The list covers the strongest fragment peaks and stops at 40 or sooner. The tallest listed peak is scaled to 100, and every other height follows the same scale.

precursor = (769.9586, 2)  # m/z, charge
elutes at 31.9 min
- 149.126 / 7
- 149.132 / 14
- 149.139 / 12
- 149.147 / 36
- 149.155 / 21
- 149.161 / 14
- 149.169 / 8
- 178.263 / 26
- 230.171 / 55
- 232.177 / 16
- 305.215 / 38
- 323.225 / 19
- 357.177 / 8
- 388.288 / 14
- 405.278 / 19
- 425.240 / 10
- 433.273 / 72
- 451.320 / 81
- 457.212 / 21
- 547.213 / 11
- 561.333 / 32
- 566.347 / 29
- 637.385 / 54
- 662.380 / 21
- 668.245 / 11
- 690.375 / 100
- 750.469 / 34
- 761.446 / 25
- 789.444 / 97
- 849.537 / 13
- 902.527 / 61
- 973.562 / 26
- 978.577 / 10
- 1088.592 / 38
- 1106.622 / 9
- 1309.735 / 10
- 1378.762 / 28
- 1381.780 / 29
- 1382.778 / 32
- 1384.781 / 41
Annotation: 305.215 = cleaved tag; 357.177 = internal QEV; 405.278 = a1; 433.273 = b1; 451.320 = y1; 561.333 = b2; 566.347 = y2; 637.385 = y3; 662.380 = a3; 690.375 = b3; 750.469 = y4; 761.446 = precursor-NH3++; 789.444 = b4; 849.537 = y5; 902.527 = b5; 973.562 = b6; 978.577 = y6; 1088.592 = b7
Proposed sequence: [+304.2071]-QQEVIADK[+304.2071] - 0.99
Modifications: a TMTpro tag on the N-terminus and a TMTpro tag on K8
Formula: C55[13C]14H117N13[15N]4O21
Precursor mass error: +4.2 ppm
Bond coverage: 7 of 7
Organism: Mus musculus
Observed mass: 1537.903 Da
Order not shown by the fragments: none

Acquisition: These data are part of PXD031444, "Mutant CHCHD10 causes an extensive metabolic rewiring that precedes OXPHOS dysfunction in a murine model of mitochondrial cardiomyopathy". The biological source of the sample is Mus musculus. Sample details: material: heart. Cleavage enzyme: trypsin. The instrument was Orbitrap Fusion Lumos, and the fragmentation method was HCD.